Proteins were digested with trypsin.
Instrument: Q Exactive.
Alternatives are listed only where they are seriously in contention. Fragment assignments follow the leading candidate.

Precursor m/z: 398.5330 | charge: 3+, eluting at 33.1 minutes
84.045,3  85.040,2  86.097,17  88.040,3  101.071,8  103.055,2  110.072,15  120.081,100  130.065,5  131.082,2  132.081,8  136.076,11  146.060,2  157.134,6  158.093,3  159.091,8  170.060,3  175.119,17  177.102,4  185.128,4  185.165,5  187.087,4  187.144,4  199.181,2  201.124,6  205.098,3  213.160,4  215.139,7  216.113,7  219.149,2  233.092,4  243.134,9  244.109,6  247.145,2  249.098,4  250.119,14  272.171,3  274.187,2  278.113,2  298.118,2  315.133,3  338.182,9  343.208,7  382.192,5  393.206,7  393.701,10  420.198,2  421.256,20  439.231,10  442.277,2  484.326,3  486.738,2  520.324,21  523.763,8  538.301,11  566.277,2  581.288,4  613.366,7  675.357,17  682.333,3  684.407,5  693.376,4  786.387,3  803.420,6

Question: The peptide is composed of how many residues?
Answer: It has 9 residues.

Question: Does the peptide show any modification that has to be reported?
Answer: Modifications to report: none.

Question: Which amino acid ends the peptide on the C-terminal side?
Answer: Arginine (R)

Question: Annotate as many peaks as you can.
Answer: 84.045 -> Q-17 immonium, 101.071 -> Q immonium, 110.072 -> H immonium, 120.081 -> F immonium, 136.076 -> Y immonium, 158.093 -> y1-17, 159.091 -> W immonium, 175.119 -> y1, 177.102 -> a2, 187.087 -> b2-18, 201.124 -> int. VT, 205.098 -> b2, 216.113 -> int. GW-28, 244.109 -> int. GW, 338.182 -> y2, 393.206 -> y6-18^2, 393.701 -> y6-17^2, 420.198 -> b7-17^2, 439.231 -> y3, 486.738 -> y7-17^2, 523.763 -> y8^2, 538.301 -> y4, 675.357 -> y5, 786.387 -> y6-17, 803.420 -> y6

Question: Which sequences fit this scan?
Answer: FGWQHVTYR - high

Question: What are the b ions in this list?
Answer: b2.

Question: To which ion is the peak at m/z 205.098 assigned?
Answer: You are looking at b2 at m/z 205.098, which corresponds to the first 2 residues (FG), charge 1+.